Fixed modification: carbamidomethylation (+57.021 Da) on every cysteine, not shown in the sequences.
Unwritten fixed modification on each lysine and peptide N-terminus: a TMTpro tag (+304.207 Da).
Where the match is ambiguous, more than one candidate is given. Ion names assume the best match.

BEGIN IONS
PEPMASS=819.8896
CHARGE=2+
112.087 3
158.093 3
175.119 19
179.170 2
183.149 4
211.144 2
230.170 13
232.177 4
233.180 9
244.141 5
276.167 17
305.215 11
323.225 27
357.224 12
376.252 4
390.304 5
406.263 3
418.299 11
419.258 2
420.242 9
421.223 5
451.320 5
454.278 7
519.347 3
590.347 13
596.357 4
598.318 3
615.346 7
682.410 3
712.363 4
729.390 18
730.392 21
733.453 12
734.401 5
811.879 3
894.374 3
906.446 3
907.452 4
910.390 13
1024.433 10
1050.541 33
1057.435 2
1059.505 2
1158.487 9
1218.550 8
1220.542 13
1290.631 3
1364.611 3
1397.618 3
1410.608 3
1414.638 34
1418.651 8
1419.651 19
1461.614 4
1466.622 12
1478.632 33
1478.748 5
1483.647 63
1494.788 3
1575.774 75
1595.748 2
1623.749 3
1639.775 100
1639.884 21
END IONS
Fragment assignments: y1+ (175.119); y2+ (276.167); y5+ (615.346); y6+ (729.390); y9+ (1059.505); b1+ (420.242); b5+ (910.390); b6+ (1024.433); y1-NH3+ (158.093); y5-NH3+ (598.318); y6-NH3+ (712.363); imm R-NH3 (112.087); intact tag (305.215)
Candidate peptides: {"DCTNDNPLETR": "90%"}
Bond coverage: 6 of 10; Source protein: Sodium/potassium-transporting ATPase subunit alpha (LOC103054113, A0A9F2R4B3); Residues: 199-209; Taxon: Python bivittatus; Precursor neutral mass: 1637.765 Da; Peptide ends: one end was not made by the enzyme; Residues whose order the peaks leave open: T3-D5, P7-E9

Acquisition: This sample is of Python bivittatus origin. Conditions of this sample: material: heart ventricle tissue; mixed: pooled feeding timepoints (TMT multiplex). The sample was digested using trypsin. Acquired on Q Exactive HF-X. Fragments with a clear isotope pattern were recalculated as singly charged ions.